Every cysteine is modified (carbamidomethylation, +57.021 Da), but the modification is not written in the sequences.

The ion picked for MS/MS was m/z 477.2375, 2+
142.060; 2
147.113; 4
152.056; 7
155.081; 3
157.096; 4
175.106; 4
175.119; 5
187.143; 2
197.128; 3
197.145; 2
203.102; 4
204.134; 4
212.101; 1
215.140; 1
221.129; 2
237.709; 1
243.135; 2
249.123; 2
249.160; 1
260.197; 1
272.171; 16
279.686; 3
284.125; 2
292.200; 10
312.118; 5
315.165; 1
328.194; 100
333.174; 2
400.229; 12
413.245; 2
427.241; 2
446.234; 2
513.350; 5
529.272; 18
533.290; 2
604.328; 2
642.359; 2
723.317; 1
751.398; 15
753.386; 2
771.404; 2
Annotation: 175.119 [y1 +R]; 272.171 [y2 +P]; 400.229 [y3 +Q]; 529.272 [y4 +E]; 642.359 [y5 +L]; 771.404 [y6 +E]; 312.118 [b3 +(pyro)-QAE]; 753.386 [y6-H2O]; 155.081 [a2]; 284.125 [a3]
Plausible peptides:
- (pyro)-QAELEQPR, 99%
PTMs: cyclisation to pyroglutamate on the N-terminus | Monoisotopic mass: 952.4614 Da | Precursor error: -1.0 ppm | Matched intensity: 26% | Bonds covered: 6 of 7 | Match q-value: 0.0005 | Protein match: Acyl-CoA dehydrogenase family member 11 (acdh-11, Q9XWZ2) | Order taken from the database: Q1-A2

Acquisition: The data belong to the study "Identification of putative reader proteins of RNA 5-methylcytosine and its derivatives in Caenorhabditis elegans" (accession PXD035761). Biological source: Caenorhabditis elegans. Experimental condition: material: whole worm lysate, RNA bait pulldown; time: gravid adult; medium: NGM plates with E. coli HB101. Protein digestion was performed with trypsin. Spectra from Q Exactive. The peak lists were processed by MaxQuant, which moves fragments of known charge to their 1+ m/z.